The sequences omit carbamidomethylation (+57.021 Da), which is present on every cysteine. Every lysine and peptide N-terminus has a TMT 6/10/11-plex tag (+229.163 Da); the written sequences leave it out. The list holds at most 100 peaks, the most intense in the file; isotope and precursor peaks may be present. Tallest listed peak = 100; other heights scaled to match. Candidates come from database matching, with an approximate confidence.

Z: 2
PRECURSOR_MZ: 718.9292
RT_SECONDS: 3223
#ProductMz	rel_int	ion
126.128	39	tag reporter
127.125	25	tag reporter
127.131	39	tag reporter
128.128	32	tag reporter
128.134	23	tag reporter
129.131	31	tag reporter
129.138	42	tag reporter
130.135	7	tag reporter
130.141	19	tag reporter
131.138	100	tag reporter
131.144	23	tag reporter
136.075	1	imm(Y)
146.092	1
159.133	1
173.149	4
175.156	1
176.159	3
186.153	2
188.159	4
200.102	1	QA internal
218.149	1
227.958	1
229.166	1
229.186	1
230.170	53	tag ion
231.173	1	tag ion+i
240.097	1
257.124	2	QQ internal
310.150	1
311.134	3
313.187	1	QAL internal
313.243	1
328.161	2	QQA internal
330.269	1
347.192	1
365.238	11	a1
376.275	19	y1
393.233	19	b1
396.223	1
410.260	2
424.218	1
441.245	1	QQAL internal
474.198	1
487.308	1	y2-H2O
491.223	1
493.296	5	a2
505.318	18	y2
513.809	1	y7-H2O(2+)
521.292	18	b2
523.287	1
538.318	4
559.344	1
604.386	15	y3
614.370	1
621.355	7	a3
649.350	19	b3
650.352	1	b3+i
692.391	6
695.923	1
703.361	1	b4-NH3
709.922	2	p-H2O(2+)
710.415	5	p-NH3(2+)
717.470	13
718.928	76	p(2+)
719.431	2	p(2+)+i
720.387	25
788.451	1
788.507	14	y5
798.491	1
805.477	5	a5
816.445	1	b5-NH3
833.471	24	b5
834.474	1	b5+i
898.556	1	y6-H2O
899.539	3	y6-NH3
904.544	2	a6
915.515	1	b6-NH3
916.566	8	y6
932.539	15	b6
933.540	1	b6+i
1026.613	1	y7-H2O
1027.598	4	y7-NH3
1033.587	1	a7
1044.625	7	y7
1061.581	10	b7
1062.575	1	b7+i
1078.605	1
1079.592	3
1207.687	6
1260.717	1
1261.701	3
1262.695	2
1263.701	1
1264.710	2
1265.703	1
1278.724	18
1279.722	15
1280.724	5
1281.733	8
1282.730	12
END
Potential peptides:
- YQQALVEK 0.99
Modified residues: only the fixed ones
Elemental formula: C60[13C]8H111N13[15N]2O18
Precursor mass error: -0.1 ppm
Cleavages seen: 6 of 7
Observed mass: 1435.844 Da
Residues whose order the peaks leave open: A4-L5

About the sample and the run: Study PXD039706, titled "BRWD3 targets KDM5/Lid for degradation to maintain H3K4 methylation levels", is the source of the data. Species sampled: Drosophila melanogaster. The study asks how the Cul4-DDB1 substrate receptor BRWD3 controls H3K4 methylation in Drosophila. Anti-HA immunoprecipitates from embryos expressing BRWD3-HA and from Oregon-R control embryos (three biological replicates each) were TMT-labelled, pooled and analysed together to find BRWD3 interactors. Conditions of this sample: material: embryos; time: 18-24 h after egg laying; extract: anti-HA immunoprecipitation; mixed conditions: BRWD3-HA IP and Oregon-R control IP, 3 replicates each. Cleaved with trypsin. Run on Orbitrap Fusion, fragmented with HCD.